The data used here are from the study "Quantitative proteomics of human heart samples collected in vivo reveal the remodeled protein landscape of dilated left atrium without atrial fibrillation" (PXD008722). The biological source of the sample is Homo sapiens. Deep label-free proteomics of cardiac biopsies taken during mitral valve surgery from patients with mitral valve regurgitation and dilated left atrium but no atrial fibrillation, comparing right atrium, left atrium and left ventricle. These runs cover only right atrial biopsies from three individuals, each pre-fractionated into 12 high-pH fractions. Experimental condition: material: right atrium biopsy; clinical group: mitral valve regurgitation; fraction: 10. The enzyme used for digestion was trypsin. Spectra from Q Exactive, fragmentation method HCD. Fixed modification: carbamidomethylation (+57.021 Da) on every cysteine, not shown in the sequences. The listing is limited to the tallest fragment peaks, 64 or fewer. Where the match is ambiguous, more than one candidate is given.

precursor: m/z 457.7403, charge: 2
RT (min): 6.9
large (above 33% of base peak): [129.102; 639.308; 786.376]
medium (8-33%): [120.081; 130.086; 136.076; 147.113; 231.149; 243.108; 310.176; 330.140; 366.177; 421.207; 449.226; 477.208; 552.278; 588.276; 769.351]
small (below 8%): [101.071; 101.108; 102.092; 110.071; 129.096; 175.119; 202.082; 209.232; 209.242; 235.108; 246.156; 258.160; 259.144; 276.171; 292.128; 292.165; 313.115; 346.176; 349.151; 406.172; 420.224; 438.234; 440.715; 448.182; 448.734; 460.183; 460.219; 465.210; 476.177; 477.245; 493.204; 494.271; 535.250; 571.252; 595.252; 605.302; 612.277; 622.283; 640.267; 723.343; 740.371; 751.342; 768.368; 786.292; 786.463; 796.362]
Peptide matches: {"KFSNQYK": "99%"}
Mods: none | Theoretical neutral mass: 913.4658 Da | Mass error: +0.3 ppm | Explained intensity: 88% | From protein: Ras-related protein Rab-7a (RAB7A, P51149) | Order taken from the database: none
Fragment assignments: 129.10 (y1-H2O), 786.38 (y6), 639.31 (y5), 136.08 (Y immonium), 310.18 (y2), 147.11 (y1), 449.23 (p-NH3^2), 130.09 (y1-NH3), 330.14 (internal SNQ), 477.21 (internal FSNQ), 120.08 (F immonium), 588.28 (b5-NH3), 421.21 (y3-NH3), 769.35 (y6-NH3), 552.28 (y4), 243.11 (internal NQ), 768.37 (b6), 438.23 (y3), 101.07 (Q immonium), 493.20 (internal SNQY), 101.11 (a1), 477.25 (b4), 622.28 (y5-NH3), 258.16 (b2-H2O), 276.17 (b2), 259.14 (b2-NH3), 605.30 (b5), 420.22 (y3-H2O), 535.25 (y4-NH3), 460.22 (b4-NH3), 202.08 (internal SN), 292.17 (y2-H2O), 740.37 (a6), 751.34 (b6-NH3), 346.18 (b3-NH3), 349.15 (internal FSN), 406.17 (internal NQY), 235.11 (internal FS), 448.73 (p-H2O^2), 292.13 (internal QY)